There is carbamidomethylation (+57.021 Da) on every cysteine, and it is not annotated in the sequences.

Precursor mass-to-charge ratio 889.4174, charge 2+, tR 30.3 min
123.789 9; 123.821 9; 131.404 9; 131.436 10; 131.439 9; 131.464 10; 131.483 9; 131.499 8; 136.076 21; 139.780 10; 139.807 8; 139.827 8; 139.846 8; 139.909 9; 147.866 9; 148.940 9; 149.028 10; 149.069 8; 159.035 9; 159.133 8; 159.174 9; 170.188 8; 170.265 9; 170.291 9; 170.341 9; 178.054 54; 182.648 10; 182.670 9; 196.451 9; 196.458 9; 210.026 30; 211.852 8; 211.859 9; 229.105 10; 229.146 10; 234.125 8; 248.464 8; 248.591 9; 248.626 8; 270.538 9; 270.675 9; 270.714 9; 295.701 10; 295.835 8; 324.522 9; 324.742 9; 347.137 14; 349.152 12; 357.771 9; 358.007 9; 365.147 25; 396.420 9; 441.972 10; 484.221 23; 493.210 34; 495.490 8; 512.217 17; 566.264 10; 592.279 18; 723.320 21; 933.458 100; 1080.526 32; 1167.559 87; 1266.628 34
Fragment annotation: Y immonium at 136.076, b3-H2O at 347.137, SNF internal at 349.152, b3 at 365.147, a4 at 484.221, y4 at 493.210, b4 at 512.217, y5 at 592.279, y6 at 723.320, y8 at 933.458, y9 at 1080.526, y10 at 1167.559, y11 at 1266.628
Hits:
  YSNFVSFPIMVCGEK (99%)
Modified residues: only the fixed ones
Calculated mass: 1776.8215 Da
Mass error: -0.7 ppm
Intensity explained: 46%
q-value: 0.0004
Protein match: Chaperone protein HtpG (HtpG, Q1PZN3)
Residues: 203-217
Stretches of unproven order: Y1-N3, P8-I9, C12-K15

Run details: The sample is from Candidatus Kuenenia stuttgartensis. Sample details: run type: fraction series; strain: CSTR1; material: cell extract; extract: size exclusion fraction F18 (0.5 mL); fraction: F18. Protease for the digest: trypsin. The instrument was Orbitrap Fusion, and the fragmentation method was HCD.